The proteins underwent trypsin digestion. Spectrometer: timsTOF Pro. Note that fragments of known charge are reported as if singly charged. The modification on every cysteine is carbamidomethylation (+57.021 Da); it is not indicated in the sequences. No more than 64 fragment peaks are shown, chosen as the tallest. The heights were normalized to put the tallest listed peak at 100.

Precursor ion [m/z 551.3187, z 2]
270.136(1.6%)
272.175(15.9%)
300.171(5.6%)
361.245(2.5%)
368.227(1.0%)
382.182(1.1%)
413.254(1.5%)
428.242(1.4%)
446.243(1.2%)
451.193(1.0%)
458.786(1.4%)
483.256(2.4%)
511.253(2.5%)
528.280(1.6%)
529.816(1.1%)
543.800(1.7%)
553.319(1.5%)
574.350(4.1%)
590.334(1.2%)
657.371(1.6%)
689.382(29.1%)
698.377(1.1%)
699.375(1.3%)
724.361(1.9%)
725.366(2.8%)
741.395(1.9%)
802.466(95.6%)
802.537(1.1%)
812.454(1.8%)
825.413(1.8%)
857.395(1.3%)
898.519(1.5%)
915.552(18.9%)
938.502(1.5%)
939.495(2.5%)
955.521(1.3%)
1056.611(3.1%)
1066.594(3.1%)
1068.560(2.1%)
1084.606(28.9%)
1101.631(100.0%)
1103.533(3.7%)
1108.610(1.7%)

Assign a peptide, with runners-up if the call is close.
WLLDNVK[+86.0368]K - 90%

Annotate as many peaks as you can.
361.245 y2, 574.350 y4, 689.382 y5, 802.466 y6, 915.552 y7, 300.171 b2, 413.254 b3, 528.280 b4, 741.395 b6, 955.521 b7, 898.519 y7-NH3, 724.361 b6-NH3, 938.502 b7-NH3, 272.175 a2, 1101.631 parent

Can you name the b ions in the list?
b2, b3, b4, b6 and b7.

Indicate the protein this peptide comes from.
Glycerol kinase (Gk, Q64516), residues 156 to 163.

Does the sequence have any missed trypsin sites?
No, none.